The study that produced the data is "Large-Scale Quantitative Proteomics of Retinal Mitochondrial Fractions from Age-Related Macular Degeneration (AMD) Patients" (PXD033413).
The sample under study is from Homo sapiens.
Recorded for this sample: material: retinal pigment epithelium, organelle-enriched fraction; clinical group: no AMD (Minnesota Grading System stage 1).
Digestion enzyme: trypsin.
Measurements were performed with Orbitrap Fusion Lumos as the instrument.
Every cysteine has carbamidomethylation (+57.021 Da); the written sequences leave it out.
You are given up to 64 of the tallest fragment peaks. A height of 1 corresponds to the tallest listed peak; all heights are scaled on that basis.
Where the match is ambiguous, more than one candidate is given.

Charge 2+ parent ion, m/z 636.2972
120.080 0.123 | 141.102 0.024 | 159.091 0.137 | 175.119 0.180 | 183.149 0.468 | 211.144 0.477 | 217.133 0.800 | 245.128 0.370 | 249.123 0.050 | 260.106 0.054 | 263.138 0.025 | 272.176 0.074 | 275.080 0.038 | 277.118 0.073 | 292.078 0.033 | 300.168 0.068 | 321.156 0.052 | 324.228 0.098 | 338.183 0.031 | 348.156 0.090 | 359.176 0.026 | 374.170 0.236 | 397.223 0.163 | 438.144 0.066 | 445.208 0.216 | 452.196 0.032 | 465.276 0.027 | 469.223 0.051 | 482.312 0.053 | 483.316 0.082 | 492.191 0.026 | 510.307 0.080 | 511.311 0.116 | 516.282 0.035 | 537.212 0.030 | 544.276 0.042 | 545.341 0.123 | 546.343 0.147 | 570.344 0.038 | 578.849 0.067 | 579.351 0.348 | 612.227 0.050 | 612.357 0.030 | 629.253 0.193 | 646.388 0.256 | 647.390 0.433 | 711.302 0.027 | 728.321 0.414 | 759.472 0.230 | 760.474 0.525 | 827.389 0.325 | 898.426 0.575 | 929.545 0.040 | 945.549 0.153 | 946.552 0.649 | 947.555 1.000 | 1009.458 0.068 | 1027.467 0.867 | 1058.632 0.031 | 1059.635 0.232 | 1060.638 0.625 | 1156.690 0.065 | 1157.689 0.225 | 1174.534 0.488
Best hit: PFEAVVCMYR [0.99]
Cleavages seen: 9 of 9
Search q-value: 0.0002
Species: Homo sapiens
Observed mass: 1270.580 Da
Marked peaks: 175.119 is y_1, 338.183 is y_2, 469.223 is y_3, 629.253 is y_4, 728.321 is y_5, 827.389 is y_6, 898.426 is y_7, 1027.467 is y_8, 1174.534 is y_9, 245.128 is b_2, 374.170 is b_3, 445.208 is b_4, 544.276 is b_5, 321.156 is y_2-NH3, 452.196 is y_3-NH3, 612.227 is y_4-NH3, 1009.458 is y_8-H2O, 217.133 is a_2, 516.282 is a_5, 249.123 is int. FE-CO, 260.106 is int. VC, 277.118 is int. FE, 292.078 is int. CM, 348.156 is int. FEA, 359.176 is int. VVC, 120.080 is imm F